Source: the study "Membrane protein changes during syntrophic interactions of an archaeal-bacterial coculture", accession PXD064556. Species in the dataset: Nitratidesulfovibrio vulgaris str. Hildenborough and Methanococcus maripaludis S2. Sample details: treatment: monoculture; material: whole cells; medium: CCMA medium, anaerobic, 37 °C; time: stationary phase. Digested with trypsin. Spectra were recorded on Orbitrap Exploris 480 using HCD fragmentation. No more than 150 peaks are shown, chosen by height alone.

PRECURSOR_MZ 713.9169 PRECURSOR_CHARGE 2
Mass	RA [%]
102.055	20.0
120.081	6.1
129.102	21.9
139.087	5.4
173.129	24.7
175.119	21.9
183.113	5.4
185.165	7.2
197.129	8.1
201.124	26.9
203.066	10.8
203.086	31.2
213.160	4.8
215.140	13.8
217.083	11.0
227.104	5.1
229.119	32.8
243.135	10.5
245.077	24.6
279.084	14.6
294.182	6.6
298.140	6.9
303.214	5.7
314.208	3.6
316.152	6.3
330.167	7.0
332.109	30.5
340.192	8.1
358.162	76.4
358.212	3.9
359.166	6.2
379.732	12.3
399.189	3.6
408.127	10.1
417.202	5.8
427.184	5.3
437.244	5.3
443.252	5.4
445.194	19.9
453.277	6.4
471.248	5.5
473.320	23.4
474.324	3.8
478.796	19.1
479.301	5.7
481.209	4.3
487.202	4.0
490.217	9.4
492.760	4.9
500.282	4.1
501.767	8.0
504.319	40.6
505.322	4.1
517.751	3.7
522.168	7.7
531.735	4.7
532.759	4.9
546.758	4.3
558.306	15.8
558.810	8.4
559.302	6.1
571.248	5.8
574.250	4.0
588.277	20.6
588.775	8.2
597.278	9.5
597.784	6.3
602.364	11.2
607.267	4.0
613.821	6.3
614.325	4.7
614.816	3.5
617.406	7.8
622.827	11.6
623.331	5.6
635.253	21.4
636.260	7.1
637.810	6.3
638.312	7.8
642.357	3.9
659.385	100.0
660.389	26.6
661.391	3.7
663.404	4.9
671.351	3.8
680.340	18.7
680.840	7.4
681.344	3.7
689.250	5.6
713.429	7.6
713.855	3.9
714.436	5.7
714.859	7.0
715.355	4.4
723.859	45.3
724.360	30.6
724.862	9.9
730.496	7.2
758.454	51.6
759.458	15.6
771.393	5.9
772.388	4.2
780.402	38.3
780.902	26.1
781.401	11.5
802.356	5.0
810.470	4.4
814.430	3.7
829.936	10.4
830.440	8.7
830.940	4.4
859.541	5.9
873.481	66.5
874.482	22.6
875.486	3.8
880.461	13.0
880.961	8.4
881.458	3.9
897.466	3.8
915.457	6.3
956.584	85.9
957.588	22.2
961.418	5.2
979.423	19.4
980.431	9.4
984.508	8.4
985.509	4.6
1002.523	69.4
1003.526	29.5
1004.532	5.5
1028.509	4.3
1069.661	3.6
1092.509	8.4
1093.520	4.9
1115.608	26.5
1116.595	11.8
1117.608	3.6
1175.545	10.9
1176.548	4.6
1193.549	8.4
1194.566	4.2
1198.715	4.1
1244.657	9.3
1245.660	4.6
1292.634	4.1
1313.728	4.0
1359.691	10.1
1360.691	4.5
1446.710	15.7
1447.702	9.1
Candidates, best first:
  IDELPEILPIFK	very high
Molecular formula: C69H111N13O19 | Calculated mass: 1425.8119 Da | Mass error: +5.1 ppm | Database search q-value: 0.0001 | Taxon: Methanococcus maripaludis | Residues whose order the peaks leave open: P9-I10, F11-K12
Ion assignments:
294.182 y2
504.319 y4
617.406 y5
730.496 y6
859.541 y7
956.584 y8
478.796 y8^2+
1069.661 y9
1198.715 y10
1313.728 y11
229.119 b2
358.162 b3
471.248 b4
129.102 y1-H2O
201.124 a2
330.167 a3
443.252 a4
358.212 PIF internal
102.055 Imm-E
120.081 Imm-F
359.166 b3 13C
479.301 y8^2+ 13C
505.322 y4 13C
957.588 y8 13C
Probable second peptide in the scan: M(ox)MENLKSEITVLSDELEDVGEGLKR, 4+, precursor 713.61. Ions: y1 175.119, b2 279.084, y2 303.214, b3 408.127, y4 473.320, b4 522.168, y5 602.364, b5 635.253, y6 659.385, y7 758.454, y8 873.481, b8 979.423, y9 1002.523, b9 1092.509, y10 1115.608, y11 1244.657, b11 1292.634, y13 1446.710